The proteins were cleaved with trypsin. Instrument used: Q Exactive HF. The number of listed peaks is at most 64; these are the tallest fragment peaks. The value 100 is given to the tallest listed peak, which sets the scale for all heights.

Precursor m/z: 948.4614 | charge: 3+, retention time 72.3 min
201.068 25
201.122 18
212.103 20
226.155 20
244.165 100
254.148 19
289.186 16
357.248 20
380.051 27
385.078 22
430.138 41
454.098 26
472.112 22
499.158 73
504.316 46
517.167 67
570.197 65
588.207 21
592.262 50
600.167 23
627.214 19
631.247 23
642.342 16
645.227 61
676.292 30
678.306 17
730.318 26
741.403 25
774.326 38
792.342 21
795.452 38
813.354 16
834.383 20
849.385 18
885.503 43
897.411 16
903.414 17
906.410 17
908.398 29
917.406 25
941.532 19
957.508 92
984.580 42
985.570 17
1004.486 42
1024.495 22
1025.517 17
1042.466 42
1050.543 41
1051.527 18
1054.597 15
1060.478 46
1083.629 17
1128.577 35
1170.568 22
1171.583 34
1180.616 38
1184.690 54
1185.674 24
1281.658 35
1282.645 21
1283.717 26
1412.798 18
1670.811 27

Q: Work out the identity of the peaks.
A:
- 244.165: y2
- 357.248: y3
- 885.503: y8
- 984.580: y9
- 1083.629: y10
- 1184.690: y11
- 1412.798: y13
- 957.508: y18^2
- 1050.543: y20^2
- 1128.577: y22^2
- 430.138: b3
- 517.167: b4
- 588.207: b5
- 645.227: b6
- 226.155: y2-18
- 499.158: b4-18
- 570.197: b5-18
- 627.214: b6-18
- 201.068: a1
- 201.122: internal-VT

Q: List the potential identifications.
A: C(+125.05)SNSAGVGEPSESTEVTVVGDKLDIPK - 99%
Apparently also in the isolation window: MTPSGYTLDQC(+125.05)IQTGVDNPGHPFIK, 3+, precursor 948.78. Ions: y4 504.316, y7 795.452, y11 1180.616, y12 1281.658